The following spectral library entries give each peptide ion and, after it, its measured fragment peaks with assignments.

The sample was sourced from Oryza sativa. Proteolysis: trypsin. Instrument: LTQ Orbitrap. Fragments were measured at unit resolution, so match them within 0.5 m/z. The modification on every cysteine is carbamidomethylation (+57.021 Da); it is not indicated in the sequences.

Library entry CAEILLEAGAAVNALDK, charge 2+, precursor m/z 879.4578
m/z=861.3 intensity=100
m/z=858.4 intensity=86 id=y9+
m/z=715.3 intensity=79
m/z=489.3 intensity=75
m/z=644.3 intensity=73
m/z=390.2 intensity=67
m/z=1198.3 intensity=66 id=b12+
m/z=730.3 intensity=61 id=y7+
m/z=560.2 intensity=60 id=y5+
m/z=1099.2 intensity=57 id=b11+
m/z=662.3 intensity=53
m/z=616.1 intensity=53
m/z=1058.4 intensity=46 id=y11+
m/z=659.3 intensity=44 id=y6+
m/z=733.1 intensity=43
m/z=462.1 intensity=36
m/z=626.3 intensity=35
m/z=527.1 intensity=32
m/z=634.2 intensity=32
m/z=1028.3 intensity=29 id=b10+
m/z=929.2 intensity=28 id=y10+
m/z=829.1 intensity=26 id=b7+
m/z=957.5 intensity=25 id=b9+
m/z=844.4 intensity=24
m/z=545.1 intensity=24
m/z=474.1 intensity=23 id=b4+
m/z=528.1 intensity=23
m/z=801.3 intensity=22 id=y8+
m/z=573.3 intensity=21
m/z=1171.4 intensity=21 id=y12+
m/z=412.9 intensity=21
m/z=1496.4 intensity=20
m/z=289.3 intensity=20
m/z=542.1 intensity=20 id=y5-H2O+
m/z=700.4 intensity=19 id=b6+
m/z=599.1 intensity=18
m/z=697.3 intensity=18
m/z=360.6 intensity=18
m/z=956.8 intensity=17
m/z=471.2 intensity=17
m/z=900.2 intensity=16 id=b8+
m/z=361.2 intensity=16
m/z=604.3 intensity=15
m/z=369.2 intensity=15
m/z=1383.1 intensity=15
m/z=675.1 intensity=15
m/z=598.1 intensity=15
m/z=529.3 intensity=14
m/z=591.3 intensity=14
m/z=586.1 intensity=13
m/z=843.4 intensity=13
m/z=1478.9 intensity=13
m/z=586.9 intensity=12
m/z=425.1 intensity=12
m/z=609.1 intensity=12
m/z=416.1 intensity=12
m/z=501.0 intensity=12
m/z=313.9 intensity=11
m/z=430.2 intensity=11
m/z=385.1 intensity=11
Estimated confidence: near certain

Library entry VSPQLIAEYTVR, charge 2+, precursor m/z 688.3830
m/z=595.3 intensity=100 id=y10++
m/z=738.3 intensity=24 id=y6+
m/z=638.2 intensity=18 id=b6+
m/z=851.5 intensity=15 id=y7+
m/z=667.4 intensity=9 id=y5+
m/z=538.2 intensity=8 id=y4+
m/z=679.2 intensity=8 id=parent-H2O++
m/z=525.2 intensity=7 id=b5+
m/z=964.4 intensity=7 id=y8+
m/z=586.4 intensity=5 id=y10-H2O++
m/z=838.4 intensity=4 id=b8+
m/z=815.4 intensity=4
m/z=596.1 intensity=4
m/z=1102.3 intensity=4
m/z=375.3 intensity=3 id=y3+
m/z=709.2 intensity=3 id=b7+
m/z=1001.4 intensity=3 id=b9+
m/z=670.4 intensity=3
m/z=716.4 intensity=3
m/z=1189.7 intensity=3 id=y10+
m/z=659.3 intensity=2
m/z=962.2 intensity=2
m/z=1084.2 intensity=2
m/z=654.8 intensity=2
m/z=739.1 intensity=2 id=y6+ isotope
m/z=620.3 intensity=2
m/z=274.3 intensity=2
m/z=963.4 intensity=2
m/z=1162.5 intensity=2
m/z=837.8 intensity=2
m/z=507.2 intensity=2
m/z=1201.4 intensity=2
m/z=1182.7 intensity=1
m/z=675.8 intensity=1
m/z=678.3 intensity=1
m/z=596.8 intensity=1
m/z=660.5 intensity=1
m/z=601.4 intensity=1
m/z=339.1 intensity=1
m/z=720.8 intensity=1
m/z=1163.4 intensity=1
m/z=610.1 intensity=1
m/z=226.2 intensity=1
m/z=452.3 intensity=1
m/z=1092.7 intensity=1
Estimated confidence: near certain

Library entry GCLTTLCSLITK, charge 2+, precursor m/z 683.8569
m/z=627.0 intensity=100
m/z=666.1 intensity=40
m/z=670.1 intensity=30
m/z=721.4 intensity=28 id=y6+
m/z=814.7 intensity=26
m/z=456.5 intensity=24
m/z=1036.5 intensity=22 id=y9+
m/z=576.3 intensity=18
m/z=674.3 intensity=18
m/z=329.3 intensity=18
m/z=1039.5 intensity=16
m/z=447.5 intensity=16
m/z=392.0 intensity=13
m/z=935.5 intensity=13 id=y8+
m/z=665.4 intensity=12
m/z=645.4 intensity=11
m/z=672.0 intensity=11
m/z=717.9 intensity=11
m/z=555.6 intensity=10
m/z=1149.6 intensity=10 id=y10+
m/z=653.1 intensity=9
m/z=610.1 intensity=9
m/z=668.4 intensity=9
m/z=647.1 intensity=9
m/z=834.4 intensity=9 id=y7+
m/z=987.8 intensity=9
m/z=824.5 intensity=9
m/z=628.2 intensity=8
m/z=331.1 intensity=8 id=b3+
m/z=757.6 intensity=8
m/z=675.9 intensity=8
m/z=883.4 intensity=8
m/z=729.2 intensity=8
m/z=534.4 intensity=8
m/z=474.5 intensity=8
m/z=742.6 intensity=7
m/z=866.6 intensity=7
m/z=741.1 intensity=7
m/z=958.7 intensity=7
m/z=925.5 intensity=7
m/z=908.6 intensity=7
m/z=671.3 intensity=7
m/z=480.2 intensity=7
m/z=765.4 intensity=7
m/z=968.6 intensity=7
m/z=517.1 intensity=6
m/z=659.4 intensity=6
m/z=630.1 intensity=6
m/z=533.4 intensity=6
m/z=484.0 intensity=6
m/z=648.4 intensity=6
m/z=1000.6 intensity=6
m/z=570.5 intensity=6
m/z=894.5 intensity=6
m/z=618.5 intensity=6
m/z=455.9 intensity=6
m/z=513.8 intensity=6
m/z=657.2 intensity=6
m/z=962.9 intensity=6
m/z=1202.5 intensity=6 id=b11-H2O+
m/z=675.1 intensity=6
m/z=772.5 intensity=6
m/z=1119.5 intensity=6 id=b10+
m/z=619.2 intensity=6
Estimated confidence: near certain